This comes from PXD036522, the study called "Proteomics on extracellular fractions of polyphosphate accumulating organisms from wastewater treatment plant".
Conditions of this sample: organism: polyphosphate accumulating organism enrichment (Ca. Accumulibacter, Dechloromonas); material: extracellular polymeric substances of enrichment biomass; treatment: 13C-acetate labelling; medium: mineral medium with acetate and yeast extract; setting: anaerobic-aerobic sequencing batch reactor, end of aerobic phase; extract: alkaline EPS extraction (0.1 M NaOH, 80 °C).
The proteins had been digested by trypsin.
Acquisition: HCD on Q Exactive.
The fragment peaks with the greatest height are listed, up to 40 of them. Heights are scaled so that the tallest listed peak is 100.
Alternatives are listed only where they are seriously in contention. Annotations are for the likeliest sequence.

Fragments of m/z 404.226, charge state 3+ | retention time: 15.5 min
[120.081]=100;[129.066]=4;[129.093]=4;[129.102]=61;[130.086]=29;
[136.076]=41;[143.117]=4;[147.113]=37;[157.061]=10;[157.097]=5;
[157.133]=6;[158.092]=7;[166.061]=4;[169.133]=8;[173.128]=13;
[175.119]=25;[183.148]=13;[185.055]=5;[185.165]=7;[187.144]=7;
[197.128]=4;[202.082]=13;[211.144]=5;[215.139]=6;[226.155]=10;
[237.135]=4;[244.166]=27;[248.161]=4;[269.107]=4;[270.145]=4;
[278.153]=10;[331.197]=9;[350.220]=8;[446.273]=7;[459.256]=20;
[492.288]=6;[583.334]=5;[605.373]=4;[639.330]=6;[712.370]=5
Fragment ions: 147.113: y1 +K | 244.166: y2 +P | 331.197: y3 +S | 459.256: y5 +GA | 350.220: b3 +LVH | 639.330: b6 +MSA | 129.102: y1-18 | 130.086: y1-17 | 226.155: y2-18 | 157.097: y3-18^2 | 185.165: a2
Call: LVHMSALGASPK, probability 99%
Calculated monoisotopic mass: 1209.6540 Da; Share of listed intensity explained: 40%; Bonds covered: 6 of 11; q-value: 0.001; Observed mass: 1209.656 Da; Order taken from the database: L1-H3, M4-A6, G8-A9